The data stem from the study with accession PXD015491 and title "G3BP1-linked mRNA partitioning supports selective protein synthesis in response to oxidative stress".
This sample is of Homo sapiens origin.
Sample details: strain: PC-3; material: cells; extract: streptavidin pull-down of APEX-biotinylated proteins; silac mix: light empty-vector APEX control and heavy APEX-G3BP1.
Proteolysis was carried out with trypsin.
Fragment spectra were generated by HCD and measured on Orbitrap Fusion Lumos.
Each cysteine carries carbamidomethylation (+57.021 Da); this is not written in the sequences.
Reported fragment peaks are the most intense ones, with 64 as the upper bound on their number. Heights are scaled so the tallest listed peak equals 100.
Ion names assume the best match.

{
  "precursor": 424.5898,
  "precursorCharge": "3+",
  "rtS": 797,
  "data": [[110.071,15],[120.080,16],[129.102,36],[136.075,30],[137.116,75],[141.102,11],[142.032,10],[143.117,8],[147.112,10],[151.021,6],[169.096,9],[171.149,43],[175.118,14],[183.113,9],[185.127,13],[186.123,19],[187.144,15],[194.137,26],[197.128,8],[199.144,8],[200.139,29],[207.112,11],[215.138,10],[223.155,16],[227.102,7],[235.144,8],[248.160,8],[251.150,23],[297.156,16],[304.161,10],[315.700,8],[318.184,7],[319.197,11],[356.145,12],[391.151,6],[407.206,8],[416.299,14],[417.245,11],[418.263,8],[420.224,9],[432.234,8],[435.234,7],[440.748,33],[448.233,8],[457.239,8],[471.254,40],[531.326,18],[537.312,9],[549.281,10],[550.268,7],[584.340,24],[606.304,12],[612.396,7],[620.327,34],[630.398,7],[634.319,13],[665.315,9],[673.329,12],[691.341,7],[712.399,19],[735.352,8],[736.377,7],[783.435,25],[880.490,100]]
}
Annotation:
m/z 185.127: y1 +R[+10.0083]
m/z 471.254: y4 +GTQ
m/z 584.340: y5 +L
m/z 712.399: y6 +Q
m/z 783.435: y7 +A
m/z 880.490: y8 +P
m/z 440.748: y8(2+)
m/z 537.312: y10(2+) +GK[+8.0142]
m/z 199.144: b2 +VV
m/z 432.234: y8-17(2+)
m/z 171.149: a2
m/z 297.156: internal-PAQ
Matches: {"VVGK[+8.0142]PAQLGTQR[+10.0083]": "near certain"}
Mods: a heavy SILAC label on K4 and a heavy SILAC label on R12; Calculated monoisotopic mass: 1270.7476 Da; Precursor error: -0.1 ppm; Organism: Homo sapiens; Observed mass: 1270.748 Da